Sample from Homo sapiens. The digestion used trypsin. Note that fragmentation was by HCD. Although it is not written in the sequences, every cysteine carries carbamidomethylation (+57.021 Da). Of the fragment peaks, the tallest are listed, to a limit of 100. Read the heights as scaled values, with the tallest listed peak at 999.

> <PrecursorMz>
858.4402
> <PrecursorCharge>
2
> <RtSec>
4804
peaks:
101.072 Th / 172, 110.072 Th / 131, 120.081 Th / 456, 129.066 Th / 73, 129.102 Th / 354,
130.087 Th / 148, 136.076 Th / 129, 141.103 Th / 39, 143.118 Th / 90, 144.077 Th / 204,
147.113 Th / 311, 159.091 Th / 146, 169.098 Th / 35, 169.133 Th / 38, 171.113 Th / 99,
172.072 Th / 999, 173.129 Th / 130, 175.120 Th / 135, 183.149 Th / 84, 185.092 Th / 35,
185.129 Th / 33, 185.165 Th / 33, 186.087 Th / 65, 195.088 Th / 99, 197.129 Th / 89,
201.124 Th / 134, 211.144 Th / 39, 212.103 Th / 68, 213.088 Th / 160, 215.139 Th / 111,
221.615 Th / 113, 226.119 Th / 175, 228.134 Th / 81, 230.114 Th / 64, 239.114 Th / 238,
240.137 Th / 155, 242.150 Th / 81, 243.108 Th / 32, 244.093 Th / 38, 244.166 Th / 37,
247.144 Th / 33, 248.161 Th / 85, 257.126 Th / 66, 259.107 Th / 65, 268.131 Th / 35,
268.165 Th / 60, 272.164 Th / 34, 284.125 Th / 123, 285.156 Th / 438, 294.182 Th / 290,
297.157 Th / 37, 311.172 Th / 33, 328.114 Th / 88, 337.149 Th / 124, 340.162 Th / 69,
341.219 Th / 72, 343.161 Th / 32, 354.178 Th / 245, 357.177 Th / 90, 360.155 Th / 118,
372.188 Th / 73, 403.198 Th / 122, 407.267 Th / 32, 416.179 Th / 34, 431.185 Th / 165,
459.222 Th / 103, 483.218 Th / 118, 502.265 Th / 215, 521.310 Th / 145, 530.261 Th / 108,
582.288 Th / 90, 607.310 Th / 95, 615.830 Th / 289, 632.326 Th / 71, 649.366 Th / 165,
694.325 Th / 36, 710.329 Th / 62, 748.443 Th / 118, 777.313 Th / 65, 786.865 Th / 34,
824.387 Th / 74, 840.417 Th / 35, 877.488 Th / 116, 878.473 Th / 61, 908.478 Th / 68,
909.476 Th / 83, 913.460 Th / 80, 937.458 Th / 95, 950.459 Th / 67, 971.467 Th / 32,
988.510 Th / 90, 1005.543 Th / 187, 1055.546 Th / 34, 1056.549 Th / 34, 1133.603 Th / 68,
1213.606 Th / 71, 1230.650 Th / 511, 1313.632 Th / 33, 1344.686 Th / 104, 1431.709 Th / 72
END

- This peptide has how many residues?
  Residue count: 14.

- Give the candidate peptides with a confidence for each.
  [+43.0058]-QLSNPQQEVQNIFK
Confidence: high

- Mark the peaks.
  147.113 = y1, 294.182 = y2, 407.267 = y3, 521.310 = y4, 649.366 = y5, 748.443 = y6, 877.488 = y7, 1005.543 = y8, 1133.603 = y9, 1230.650 = y10, 615.830 = y10++, 1344.686 = y11, 1431.709 = y12, 172.072 = b1, 285.156 = b2, 372.188 = b3, 129.102 = y1-H2O, 130.087 = y1-NH3, 988.510 = y8-NH3, 1213.606 = y10-NH3, 607.310 = y10-NH3++, 268.131 = b2-NH3, 354.178 = b3-H2O, 694.325 = b6-NH3, 144.077 = a1, 173.129 = int LS-CO, 201.124 = int LS, 212.103 = int NP, 226.119 = int PQ, 228.134 = int VQ, 243.108 = int QN, 257.126 = int QQ, 340.162 = int NPQ, 357.177 = int QEV, 483.218 = int PQQE, 582.288 = int PQQEV, 101.072 = imm. Q, 120.081 = imm. F

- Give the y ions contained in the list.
  y1, y2, y3, y4, y5, y6, y7, y8, y9, y10, y11 and y12.